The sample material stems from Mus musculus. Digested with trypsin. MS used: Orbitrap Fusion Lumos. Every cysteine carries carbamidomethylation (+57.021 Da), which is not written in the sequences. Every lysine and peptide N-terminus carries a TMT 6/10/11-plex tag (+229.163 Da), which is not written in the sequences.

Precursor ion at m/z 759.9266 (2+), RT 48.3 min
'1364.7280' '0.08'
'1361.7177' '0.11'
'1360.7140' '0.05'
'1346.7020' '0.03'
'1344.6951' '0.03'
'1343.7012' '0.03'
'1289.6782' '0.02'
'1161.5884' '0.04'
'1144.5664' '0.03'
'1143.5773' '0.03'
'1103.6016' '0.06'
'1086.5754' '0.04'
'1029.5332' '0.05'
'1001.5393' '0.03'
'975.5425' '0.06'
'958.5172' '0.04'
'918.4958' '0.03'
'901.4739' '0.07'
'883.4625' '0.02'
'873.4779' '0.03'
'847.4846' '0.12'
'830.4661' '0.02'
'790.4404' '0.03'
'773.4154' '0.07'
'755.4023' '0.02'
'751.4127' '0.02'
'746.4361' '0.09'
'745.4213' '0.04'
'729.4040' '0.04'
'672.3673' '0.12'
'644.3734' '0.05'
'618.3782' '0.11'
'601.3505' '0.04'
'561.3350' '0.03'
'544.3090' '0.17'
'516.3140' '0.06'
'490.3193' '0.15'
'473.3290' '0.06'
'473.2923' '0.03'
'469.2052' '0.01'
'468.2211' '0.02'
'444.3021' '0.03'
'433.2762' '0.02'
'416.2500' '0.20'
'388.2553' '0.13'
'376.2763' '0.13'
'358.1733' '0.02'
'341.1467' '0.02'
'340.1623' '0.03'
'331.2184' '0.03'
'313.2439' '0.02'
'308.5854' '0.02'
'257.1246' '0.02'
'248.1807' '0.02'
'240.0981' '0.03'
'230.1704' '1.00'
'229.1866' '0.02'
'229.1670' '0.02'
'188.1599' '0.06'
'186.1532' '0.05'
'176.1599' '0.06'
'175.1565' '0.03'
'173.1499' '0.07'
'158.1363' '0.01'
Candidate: WQQTQQNK
Match probability: 99%
Chemical formula: C61[13C]8H109N17[15N]2O19 | Calculated mass: 1517.8356 Da | Matched intensity: 74% | Cleavages seen: 7 of 7 | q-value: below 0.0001 | Measured neutral mass: 1517.839 Da
Fragment ions: 230.1704 is tag ion; 257.1246 is int. QQ; 340.1623 is int. QQT-H2O; 358.1733 is int. QQT; 376.2763 is y1; 388.2553 is a1; 416.2500 is b1; 473.2923 is y2-NH3; 490.3193 is y2; 516.3140 is a2; 544.3090 is b2; 601.3505 is y3-NH3; 618.3782 is y3; 644.3734 is a3; 672.3673 is b3; 729.4040 is y4-NH3; 745.4213 is a4; 746.4361 is y4; 751.4127 is prec-NH3²⁺; 755.4023 is b4-H2O; 773.4154 is b4; 830.4661 is y5-NH3; 847.4846 is y5; 873.4779 is a5; 883.4625 is b5-H2O; 901.4739 is b5; 958.5172 is y6-NH3; 975.5425 is y6; 1001.5393 is a6; 1029.5332 is b6; 1086.5754 is y7-NH3; 1103.6016 is y7; 1143.5773 is b7